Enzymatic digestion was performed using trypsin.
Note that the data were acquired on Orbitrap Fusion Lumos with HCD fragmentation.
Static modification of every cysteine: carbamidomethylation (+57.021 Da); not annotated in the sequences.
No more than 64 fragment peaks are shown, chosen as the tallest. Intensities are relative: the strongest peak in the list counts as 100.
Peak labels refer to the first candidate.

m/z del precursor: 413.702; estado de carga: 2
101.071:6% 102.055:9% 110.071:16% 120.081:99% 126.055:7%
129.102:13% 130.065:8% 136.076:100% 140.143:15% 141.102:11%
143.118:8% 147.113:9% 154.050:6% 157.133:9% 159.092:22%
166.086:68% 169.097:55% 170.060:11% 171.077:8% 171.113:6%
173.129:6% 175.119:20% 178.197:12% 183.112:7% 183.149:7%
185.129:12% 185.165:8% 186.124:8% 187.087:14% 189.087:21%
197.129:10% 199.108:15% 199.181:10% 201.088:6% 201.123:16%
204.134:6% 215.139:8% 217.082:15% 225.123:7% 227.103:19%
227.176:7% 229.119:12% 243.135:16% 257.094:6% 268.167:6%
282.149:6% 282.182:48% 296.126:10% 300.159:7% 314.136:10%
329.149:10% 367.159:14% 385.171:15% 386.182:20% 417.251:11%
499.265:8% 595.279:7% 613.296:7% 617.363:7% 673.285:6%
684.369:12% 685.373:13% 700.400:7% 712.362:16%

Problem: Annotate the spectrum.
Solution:
m/z 166.086: y1
m/z 329.149: y2
m/z 217.082: b2
m/z 314.136: b3
m/z 385.171: b4
m/z 296.126: b3-H2O
m/z 367.159: b4-H2O
m/z 189.087: a2
m/z 282.182: internal-PAL
m/z 102.055: imm. E
m/z 120.081: imm. F
m/z 136.076: imm. Y

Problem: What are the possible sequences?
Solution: SEPALYF - 0.95

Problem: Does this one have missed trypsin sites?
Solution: None present.

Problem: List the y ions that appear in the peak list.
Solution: y1 and y2.

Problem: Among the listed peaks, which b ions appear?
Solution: b2, b3 and b4.

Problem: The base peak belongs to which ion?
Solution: At m/z 136.076: imm. Y, corresponding to the immonium ion of tyrosine.